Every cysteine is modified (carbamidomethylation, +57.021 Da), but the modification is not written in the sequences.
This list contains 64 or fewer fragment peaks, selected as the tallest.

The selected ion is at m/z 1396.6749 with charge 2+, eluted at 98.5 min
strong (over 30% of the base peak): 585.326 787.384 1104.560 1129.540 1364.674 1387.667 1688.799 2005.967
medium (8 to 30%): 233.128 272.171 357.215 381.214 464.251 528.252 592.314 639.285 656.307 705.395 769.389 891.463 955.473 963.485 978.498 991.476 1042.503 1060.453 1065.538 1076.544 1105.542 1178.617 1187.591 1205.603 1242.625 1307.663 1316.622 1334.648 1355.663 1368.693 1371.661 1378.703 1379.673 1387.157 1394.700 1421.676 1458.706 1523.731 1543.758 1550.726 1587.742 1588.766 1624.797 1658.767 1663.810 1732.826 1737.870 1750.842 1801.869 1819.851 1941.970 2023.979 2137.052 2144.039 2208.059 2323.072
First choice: KIDLDSDGFLTESELSSWIQM(ox)SFK
Posterior probability: 99%
Alternative assignments: none
Modified residues: oxidation on M21 | Molecular formula: C124H190N28O43S | Mass error: +3.2 ppm | Bonds covered: 17 of 23 | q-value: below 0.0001 | From protein: Reticulocalbin-2 (RCN2, Q14257) | Location: 72-95 | Species: Homo sapiens
Fragment ions: 357.215 is b3, 381.214 is y3, 464.251 is y4-CH4SO, 528.252 is y4, 585.326 is b5, 592.314 is y5-CH4SO, 639.285 is y5-NH3, 656.307 is y5, 705.395 is y6-CH4SO, 769.389 is y6, 787.384 is b7, 955.473 is y7, 963.485 is a9, 991.476 is b9, 1042.503 is y8, 1065.538 is y9-CH4SO, 1104.560 is b10, 1129.540 is y9, 1178.617 is y10-CH4SO, 1187.591 is b11-H2O, 1205.603 is b11, 1242.625 is y10, 1307.663 is y11-CH4SO, 1316.622 is b12-H2O, 1334.648 is b12, 1364.674 is prec-CH4SO²⁺, 1371.661 is y11, 1387.667 is prec-H2O²⁺, 1394.700 is y12-CH4SO, 1421.676 is b13, 1458.706 is y12, 1550.726 is b14, 1587.742 is y13, 1624.797 is y14-CH4SO, 1663.810 is b15, 1688.799 is y14, 1732.826 is b16-H2O, 1737.870 is y15-CH4SO, 1750.842 is b16, 1801.869 is y15, 1819.851 is b17-H2O, 1941.970 is y17-CH4SO, 2005.967 is y17, 2023.979 is b18, 2137.052 is b19, 2323.072 is y20

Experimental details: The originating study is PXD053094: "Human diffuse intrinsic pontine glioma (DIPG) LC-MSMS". Origin (species): Homo sapiens. Experimental condition: material: anti-Flag immunoprecipitate from whole-cell lysate; extract: Flag affinity pull-down, SDS-PAGE gel bands. The protein sample was treated with trypsin for digestion. For these measurements the instrument was Q Exactive HF and fragmentation was done by HCD.